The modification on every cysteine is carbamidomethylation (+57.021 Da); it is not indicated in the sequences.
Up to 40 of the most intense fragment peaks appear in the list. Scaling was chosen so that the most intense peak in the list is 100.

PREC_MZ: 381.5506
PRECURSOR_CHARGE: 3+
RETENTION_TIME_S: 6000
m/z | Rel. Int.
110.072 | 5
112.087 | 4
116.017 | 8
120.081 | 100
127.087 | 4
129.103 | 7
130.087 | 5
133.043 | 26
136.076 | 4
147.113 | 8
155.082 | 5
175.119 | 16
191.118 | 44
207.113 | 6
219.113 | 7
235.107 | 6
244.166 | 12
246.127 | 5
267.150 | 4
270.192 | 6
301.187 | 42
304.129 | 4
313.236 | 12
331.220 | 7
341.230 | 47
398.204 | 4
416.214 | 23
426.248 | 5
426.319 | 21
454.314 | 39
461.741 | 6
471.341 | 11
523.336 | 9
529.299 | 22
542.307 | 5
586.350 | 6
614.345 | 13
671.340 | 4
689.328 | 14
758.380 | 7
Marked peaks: y1 147.113 | y2 244.166 | y3 301.187 | y4 416.214 | y5 529.299 | y6 689.328 | b2 270.192 | b3 341.230 | b4 454.314 | b5 614.345 | y1-H2O 129.103 | y1-NH3 130.087 | y4-H2O 398.204 | b2-NH3++ 127.087 | a3 313.236 | a4 426.319 | a5 586.350 | internal GP 155.082 | immonium R-NH3 112.087 | immonium C(cam) 133.043
Best match: RIALCIDGPK
Est. probability: 99%
Formula: C49H87N15O14S
Theoretical neutral mass: 1141.6278 Da
Matched intensity: 55%
Bond coverage: 8 of 9
Protein: FAST kinase domain-containing protein 3, mitochondrial (FASTKD3, Q14CZ7)
Location: 590-599
Species: Homo sapiens
Measured neutral mass: 1141.630 Da
Residues the ladder does not order: R1-I2

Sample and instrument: Sample origin: Homo sapiens. Sample details: strain: HEK293T; material: cells; method: Q Exactive, data-dependent MS/MS. Digestion of the proteins employed trypsin. The fragments were produced by HCD.